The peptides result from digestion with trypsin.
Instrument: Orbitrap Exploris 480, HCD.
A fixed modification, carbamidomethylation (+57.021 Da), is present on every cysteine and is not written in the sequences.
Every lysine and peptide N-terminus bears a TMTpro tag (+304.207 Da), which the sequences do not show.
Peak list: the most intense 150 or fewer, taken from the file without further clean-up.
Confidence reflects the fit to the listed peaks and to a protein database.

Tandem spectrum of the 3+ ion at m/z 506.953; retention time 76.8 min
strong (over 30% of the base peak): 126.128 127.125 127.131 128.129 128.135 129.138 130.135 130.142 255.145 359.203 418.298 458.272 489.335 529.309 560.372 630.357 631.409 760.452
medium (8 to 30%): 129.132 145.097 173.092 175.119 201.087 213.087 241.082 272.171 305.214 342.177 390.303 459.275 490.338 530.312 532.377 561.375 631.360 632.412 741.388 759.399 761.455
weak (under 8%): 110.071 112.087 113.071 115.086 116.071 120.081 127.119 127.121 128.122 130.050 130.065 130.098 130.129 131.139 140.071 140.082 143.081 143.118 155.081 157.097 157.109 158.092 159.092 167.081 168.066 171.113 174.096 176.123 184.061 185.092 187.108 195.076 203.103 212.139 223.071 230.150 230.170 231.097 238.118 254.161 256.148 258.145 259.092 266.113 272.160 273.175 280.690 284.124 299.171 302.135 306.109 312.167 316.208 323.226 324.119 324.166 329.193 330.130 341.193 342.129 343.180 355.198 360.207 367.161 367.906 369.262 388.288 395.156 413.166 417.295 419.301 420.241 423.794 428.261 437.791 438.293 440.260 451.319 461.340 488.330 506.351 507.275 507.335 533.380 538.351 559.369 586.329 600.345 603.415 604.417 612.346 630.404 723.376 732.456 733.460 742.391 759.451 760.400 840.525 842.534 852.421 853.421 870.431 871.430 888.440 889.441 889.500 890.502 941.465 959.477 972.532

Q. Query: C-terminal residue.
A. Arginine, i.e. R.

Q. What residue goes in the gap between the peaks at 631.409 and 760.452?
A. The separation is 129.043, consistent with glutamate (E) at residue mass 129.043.

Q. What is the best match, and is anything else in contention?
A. LAAAEETAVSPR (prob. 0.99)

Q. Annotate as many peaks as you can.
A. imm. R-NH3 112.087 | int. AA-CO 115.086 | reporter ion 126.128 | reporter ion 127.119 | reporter ion 127.121 | reporter ion 127.125 | reporter ion 127.131 | reporter ion 128.122 | reporter ion 128.129 | reporter ion 128.135 | reporter ion 129.132 | reporter ion 129.138 | reporter ion 130.129 | reporter ion 130.135 | reporter ion 130.142 | reporter ion 131.139 | int. AA 143.081 | int. AV-CO 143.118 | int. TA-CO 145.097 | int. TA-H2O 155.081 | int. SP-CO 157.097 | y1-H2O 157.109 | y1-NH3 158.092 | int. SP-H2O 167.081 | int. AV 171.113 | int. TA 173.092 | int. TA M+1 174.096 | y1 175.119 | y1 M+1 176.123 | int. SP 185.092 | int. VS 187.108 | int. AE 201.087 | int. ET-CO 203.103 | int. ET-H2O 213.087 | int. ET 231.097 | int. EE-H2O 241.082 | y2-H2O 254.161 | y2-NH3 255.145 | y2-NH3 M+1 256.148 | int. AVS 258.145 | int. EE 259.092 | int. TAV 272.160 | y2 272.171 | y2 M+1 273.175 | int. ETA-H2O 284.124 | int. ETA 302.135 | whole tag 305.214 | int. AEE 330.130 | y3-H2O 341.193 | y3-NH3 342.177 | y3-NH3 M+1 343.180 | int. AVSP 355.198 | y3 359.203 | y3 M+1 360.207 | a1 390.303 | b1 418.298 | b1 M+1 419.301 | y4-H2O 440.260 | y4 458.272 | y4 M+1 459.275 | a2 461.340 | b2 489.335 | b2 M+1 490.338 | y5 529.309 | y5 M+1 530.312 | a3 532.377 | a3 M+1 533.380 | b3 560.372 | b3 M+1 561.375 | a4 603.415 | a4 M+1 604.417 | y6-H2O 612.346 | y6 630.357 | y6 M+1 631.360 | b4 631.409 | b4 M+1 632.412 | a5 732.456 | a5 M+1 733.460 | y7-H2O 741.388 | y7-H2O M+1 742.391 | y7 759.399 | y7 M+1 760.400 | b5 760.452 | b5 M+1 761.455 | y8-H2O 870.431 | y8-H2O M+1 871.430 | y8 888.440 | y8 M+1 889.441 | b6 889.500 | b6 M+1 890.502 | y9-H2O 941.465 | y9 959.477 | b7-H2O 972.532

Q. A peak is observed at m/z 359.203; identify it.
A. That peak, m/z 359.203, is y3: the last 3 residues (SPR), charge 1+.

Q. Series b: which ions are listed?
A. b1, b2, b3, b4, b5 and b6.

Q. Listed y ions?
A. y1, y2, y3, y4, y5, y6, y7, y8 and y9.

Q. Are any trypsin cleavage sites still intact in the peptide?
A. Missed sites: 0.